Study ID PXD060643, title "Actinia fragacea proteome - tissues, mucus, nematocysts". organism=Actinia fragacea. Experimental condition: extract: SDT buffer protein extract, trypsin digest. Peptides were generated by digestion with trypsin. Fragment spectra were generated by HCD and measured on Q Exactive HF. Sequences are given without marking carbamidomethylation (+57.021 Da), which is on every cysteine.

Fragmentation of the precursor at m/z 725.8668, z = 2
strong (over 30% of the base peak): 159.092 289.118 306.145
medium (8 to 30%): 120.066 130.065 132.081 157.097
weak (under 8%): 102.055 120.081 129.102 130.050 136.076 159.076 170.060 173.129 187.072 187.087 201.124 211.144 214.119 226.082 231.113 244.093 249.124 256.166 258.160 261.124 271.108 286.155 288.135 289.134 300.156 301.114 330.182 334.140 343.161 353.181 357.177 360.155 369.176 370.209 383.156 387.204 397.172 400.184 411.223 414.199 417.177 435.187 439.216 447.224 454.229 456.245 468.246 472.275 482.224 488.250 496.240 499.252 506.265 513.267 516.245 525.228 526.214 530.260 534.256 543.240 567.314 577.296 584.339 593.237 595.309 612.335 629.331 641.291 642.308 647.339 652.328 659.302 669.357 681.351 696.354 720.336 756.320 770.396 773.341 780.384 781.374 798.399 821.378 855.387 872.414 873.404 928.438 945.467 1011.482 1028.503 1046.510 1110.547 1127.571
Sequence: GVVNELGEFTVWT
Probability correct: 0.99
Modifications: none; Formula: C67H99N15O21; Monoisotopic mass: 1449.7140 Da; Precursor mass error: +3.5 ppm; Intensity explained: 62%; Backbone bonds with an ion: 11 of 12; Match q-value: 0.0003; Protein: Filamin-A-like (LOC116305872, A0A6P8IWE9); Measured neutral mass: 1449.719 Da; Termini: one end was not made by the enzyme; Order not shown by the fragments: G1-V2
Fragment annotation: y1 (120.066), y2 (306.145), y4 (506.265), b2 (157.097), b3 (256.166), b4 (370.209), b5 (499.252), b6 (612.335), b7 (669.357), b8 (798.399), b9 (945.467), b10 (1046.510), y1-H2O (102.055), y2-H2O (288.135), y3-H2O (387.204), y4-H2O (488.250), y7-H2O (821.378), b4-NH3 (353.181), b5-NH3 (482.224), b6-NH3 (595.309), b7-NH3 (652.328), b8-H2O (780.384), b8-NH3 (781.374), b9-NH3 (928.438), b10-H2O (1028.503), b11-H2O (1127.571), a2 (129.102), a6 (584.339), internal-GE-CO (159.076), internal-TV-CO (173.129), internal-GE (187.072), internal-TV (201.124), internal-VN (214.119), internal-NE-H2O (226.082), internal-FT-H2O (231.113), internal-NE (244.093), internal-FT (249.124), internal-VW-CO (258.160), internal-VW (286.155), internal-ELG (300.156), internal-GEF (334.140), internal-VNE (343.161), internal-NEL (357.177), internal-NELG (414.199), internal-GEFT (435.187), internal-LGEF (447.224), internal-VNEL (456.245), immonium F (120.081), immonium W (159.092)